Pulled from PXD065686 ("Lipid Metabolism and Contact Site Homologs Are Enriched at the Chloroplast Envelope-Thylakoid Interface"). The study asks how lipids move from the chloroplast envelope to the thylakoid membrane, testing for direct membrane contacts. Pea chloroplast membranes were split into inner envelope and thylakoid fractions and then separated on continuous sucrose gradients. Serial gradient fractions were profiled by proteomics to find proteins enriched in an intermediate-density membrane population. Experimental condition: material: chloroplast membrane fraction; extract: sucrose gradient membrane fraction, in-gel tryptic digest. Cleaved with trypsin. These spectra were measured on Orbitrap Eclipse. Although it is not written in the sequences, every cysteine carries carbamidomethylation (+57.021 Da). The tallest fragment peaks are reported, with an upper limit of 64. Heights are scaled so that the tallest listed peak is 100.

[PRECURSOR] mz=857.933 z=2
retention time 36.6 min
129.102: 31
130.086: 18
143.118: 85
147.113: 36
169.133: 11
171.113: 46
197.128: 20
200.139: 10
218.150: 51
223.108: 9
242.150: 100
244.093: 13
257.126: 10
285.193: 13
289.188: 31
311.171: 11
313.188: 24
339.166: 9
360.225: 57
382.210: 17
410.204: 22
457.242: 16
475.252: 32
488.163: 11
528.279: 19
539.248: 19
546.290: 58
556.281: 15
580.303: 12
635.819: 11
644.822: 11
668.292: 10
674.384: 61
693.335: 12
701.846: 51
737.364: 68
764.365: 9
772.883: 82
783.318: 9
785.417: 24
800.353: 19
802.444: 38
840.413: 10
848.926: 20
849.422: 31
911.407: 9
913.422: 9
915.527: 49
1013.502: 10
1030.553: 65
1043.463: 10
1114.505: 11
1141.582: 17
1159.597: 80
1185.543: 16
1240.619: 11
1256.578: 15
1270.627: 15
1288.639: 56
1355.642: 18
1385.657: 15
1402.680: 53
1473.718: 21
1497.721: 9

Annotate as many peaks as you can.
147.113 is y1+ +K, 218.150 is y2+ +A, 289.188 is y3+ +A, 360.225 is y4+ +A, 475.252 is y5+ +D, 546.290 is y6+ +A, 674.384 is y7+ +K, 802.444 is y8+ +Q, 915.527 is y9+ +L, 1030.553 is y10+ +D, 1159.597 is y11+ +E, 580.303 is y11++, 1288.639 is y12+ +E, 644.822 is y12++, 1402.680 is y13+ +N, 701.846 is y13++, 1473.718 is y14+ +A, 737.364 is y14++, 772.883 is y15++ +A, 171.113 is b2+ +GL, 242.150 is b3+ +A, 313.188 is b4+ +A, 913.422 is b9+, 1240.619 is b12+ +QKA, 1355.642 is b13+ +D, 1497.721 is b15+ +AA, 129.102 is y1-H2O+, 130.086 is y1-NH3+, 200.139 is y2-H2O+, 457.242 is y5-H2O+, 528.279 is y6-H2O+, 785.417 is y8-NH3+, 1141.582 is y11-H2O+, 1270.627 is y12-H2O+, 635.819 is y12-H2O++, 1385.657 is y13-NH3+, 693.335 is y13-NH3++, 764.365 is y15-NH3++, 410.204 is b5-NH3+, 539.248 is b6-NH3+, 668.292 is b7-NH3+, 783.318 is b8-NH3+, 143.118 is a2+, 285.193 is a4+, 848.926 is parent-H2O++, 849.422 is parent-NH3++, 244.093 is NE internal, 257.126 is AAN internal, 488.163 is NEED internal

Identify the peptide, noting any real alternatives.
GLAANEEDLQKADAAAK, firm

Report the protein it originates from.
Plastid-lipid-associated protein 6 (KIW84_063637, A0A9D5A532, Pisum sativum), residues 89 to 105.

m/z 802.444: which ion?
The identity of the m/z 802.444 peak is y8+: the last 8 residues (QKADAAAK), charge 1+.